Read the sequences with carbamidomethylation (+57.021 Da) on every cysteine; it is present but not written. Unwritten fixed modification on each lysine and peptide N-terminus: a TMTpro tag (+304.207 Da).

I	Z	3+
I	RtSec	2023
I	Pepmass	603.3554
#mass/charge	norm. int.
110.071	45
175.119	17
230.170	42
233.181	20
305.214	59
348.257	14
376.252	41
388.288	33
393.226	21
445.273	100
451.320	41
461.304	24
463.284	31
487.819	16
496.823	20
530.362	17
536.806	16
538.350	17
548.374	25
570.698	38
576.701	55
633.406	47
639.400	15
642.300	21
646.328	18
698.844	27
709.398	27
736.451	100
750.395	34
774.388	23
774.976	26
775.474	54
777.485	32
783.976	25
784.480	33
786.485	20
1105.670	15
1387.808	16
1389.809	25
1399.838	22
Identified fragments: 451.320 y1, 538.350 y2, 639.400 y3, 736.451 y4, 633.406 y6++, 376.252 b1, 536.806 b4++, 445.273 b2-H3PO4, 487.819 b4-H3PO4++, 348.257 a1, 570.698 precursor-H3PO4+++, 305.214 tag ion
Top candidate: AS(+79.97)PKPTSK (99%)
Modified residues: phosphorylation on S2
Formula: C59[13C]21H138N13[15N]6O24P
Monoisotopic mass: 1807.0426 Da
Matched intensity: 39%
Protein: Signal-induced proliferation-associated 1-like protein 1 (SIPA1L1, O43166)
Measured neutral mass: 1807.044 Da
Order not fixed by the main ion series: P3-K4

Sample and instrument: The sample derives from Homo sapiens. Digest: trypsin. MS instrument: Orbitrap Exploris 480 | fragmentation: HCD.